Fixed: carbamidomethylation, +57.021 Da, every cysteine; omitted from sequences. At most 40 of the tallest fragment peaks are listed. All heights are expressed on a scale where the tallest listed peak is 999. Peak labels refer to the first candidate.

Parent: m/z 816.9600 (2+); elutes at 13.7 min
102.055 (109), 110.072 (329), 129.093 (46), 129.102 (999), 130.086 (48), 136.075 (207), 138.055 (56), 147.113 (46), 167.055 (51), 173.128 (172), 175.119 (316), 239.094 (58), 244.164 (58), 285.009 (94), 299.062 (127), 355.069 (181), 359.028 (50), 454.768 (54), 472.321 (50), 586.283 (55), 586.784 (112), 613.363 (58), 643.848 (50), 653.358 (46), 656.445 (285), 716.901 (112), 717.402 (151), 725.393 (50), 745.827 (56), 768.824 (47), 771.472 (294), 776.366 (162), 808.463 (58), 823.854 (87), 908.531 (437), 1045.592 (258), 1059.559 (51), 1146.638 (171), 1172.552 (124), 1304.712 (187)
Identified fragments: y1 175.119, y4 472.321, y6 656.445, y7 771.472, y8 908.531, y8 2+ 454.768, y9 1045.592, y10 1146.638, y12 1304.712, y13 2+ 716.901, b7 725.393, y12-H2O 2+ 643.848, a2 173.128, imm(H) 110.072, y13 2+ 13C 717.402
Top candidate: SLKGTTHHDALAILR, probability 99%
Mods: none | Monoisotopic mass: 1631.9107 Da | Mass error: -3.2 ppm | Backbone bonds with an ion: 9 of 14 | Source protein: Pro-interleukin-16 (IL16, Q14005) | Observed mass: 1631.905 Da

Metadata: This sample is of Homo sapiens origin. Conditions of this sample: material: peripheral blood mononuclear cells; treatment: inflammatory stimulation plus dexamethasone; extract: nuclear proteins; method: Q Exactive LC-MS/MS. The proteins were cleaved with trypsin. The method of fragmentation was HCD.